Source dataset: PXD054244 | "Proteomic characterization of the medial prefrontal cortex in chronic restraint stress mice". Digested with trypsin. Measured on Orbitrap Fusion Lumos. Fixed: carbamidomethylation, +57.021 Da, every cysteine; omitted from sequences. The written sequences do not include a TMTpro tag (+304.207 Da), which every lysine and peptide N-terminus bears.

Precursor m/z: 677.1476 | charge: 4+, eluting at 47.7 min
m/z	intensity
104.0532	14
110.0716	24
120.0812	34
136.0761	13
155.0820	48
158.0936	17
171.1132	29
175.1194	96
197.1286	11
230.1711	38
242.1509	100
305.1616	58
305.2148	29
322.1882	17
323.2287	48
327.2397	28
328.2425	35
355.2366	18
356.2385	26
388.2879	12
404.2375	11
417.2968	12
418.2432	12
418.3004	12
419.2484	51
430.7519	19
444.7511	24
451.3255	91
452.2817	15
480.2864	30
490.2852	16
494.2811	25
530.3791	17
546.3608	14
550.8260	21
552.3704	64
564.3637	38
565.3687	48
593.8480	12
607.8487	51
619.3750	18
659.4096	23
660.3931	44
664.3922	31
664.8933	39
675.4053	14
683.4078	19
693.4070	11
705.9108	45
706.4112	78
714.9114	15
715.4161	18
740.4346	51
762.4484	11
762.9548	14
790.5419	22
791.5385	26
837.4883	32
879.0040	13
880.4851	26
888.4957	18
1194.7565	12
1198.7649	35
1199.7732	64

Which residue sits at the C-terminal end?
It is lysine (K).

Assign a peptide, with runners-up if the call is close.
VYSPHVLNLTLVDLPGMTK
Probability correct: 0.99
Not ruled out: none in contention

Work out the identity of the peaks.
451.33: y(1), 552.37: y(2), 683.41: y(3), 740.43: y(4), 837.49: y(5), 419.25: y(5)++, 888.50: b(5), 444.75: b(5)++, 494.28: b(6)++, 550.83: b(7)++, 607.85: b(8)++, 664.39: b(9)++, 714.91: b(10)++, 705.91: b(10)-H2O++, 706.41: b(10)-NH3++, 762.45: b(11)-H2O++, 762.95: b(11)-NH3++, 104.05: M immonium, 110.07: H immonium, 136.08: Y immonium, 305.21: cleaved tag, 664.89: b(9)++ iso1, 715.42: b(10)++ iso1

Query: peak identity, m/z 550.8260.
The peak at m/z 550.8260 is assigned to b(7)++, which represents the first 7 residues (VYSPHVL), charge 2+.

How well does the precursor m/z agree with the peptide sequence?
Calc. m/z 677.1443, error +4.8 ppm.

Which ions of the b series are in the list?
b5, b6, b7, b8, b9 and b10.